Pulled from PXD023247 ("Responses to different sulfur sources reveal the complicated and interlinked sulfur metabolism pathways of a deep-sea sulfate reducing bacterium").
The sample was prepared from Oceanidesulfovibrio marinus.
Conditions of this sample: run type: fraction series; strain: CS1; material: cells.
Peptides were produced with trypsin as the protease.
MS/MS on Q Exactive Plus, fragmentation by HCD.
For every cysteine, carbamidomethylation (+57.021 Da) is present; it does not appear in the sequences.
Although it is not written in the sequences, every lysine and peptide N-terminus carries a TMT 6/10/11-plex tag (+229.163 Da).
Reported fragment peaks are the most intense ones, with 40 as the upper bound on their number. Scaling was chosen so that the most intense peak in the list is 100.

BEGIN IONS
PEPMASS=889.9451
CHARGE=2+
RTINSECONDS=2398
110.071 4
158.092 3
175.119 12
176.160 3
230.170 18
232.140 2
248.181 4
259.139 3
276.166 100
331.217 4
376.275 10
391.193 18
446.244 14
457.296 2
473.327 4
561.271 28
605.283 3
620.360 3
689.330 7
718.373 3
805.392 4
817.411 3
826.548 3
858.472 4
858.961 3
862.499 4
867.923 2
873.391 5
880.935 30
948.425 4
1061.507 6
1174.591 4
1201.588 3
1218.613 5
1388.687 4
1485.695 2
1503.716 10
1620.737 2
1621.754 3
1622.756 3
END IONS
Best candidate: TDDQW[Oxidation]GIIVDDTR - leaning, 75%
Peak assignments: y1-NH3 (158.09); y1 (175.12); cleaved tag (230.17); y2-NH3 (259.14); y2 (276.17); b1 (331.22); y3 (391.19); b2 (446.24); b3 (561.27); y5 (605.28); b4 (689.33); y6 (718.37); b5-H2O (873.39); precursor-H2O²⁺ (880.94); b6 (948.43); b7 (1061.51); b8 (1174.59); y10-NH3 (1201.59); y10 (1218.61); b10 (1388.69); b11-H2O (1485.70); b11 (1503.72)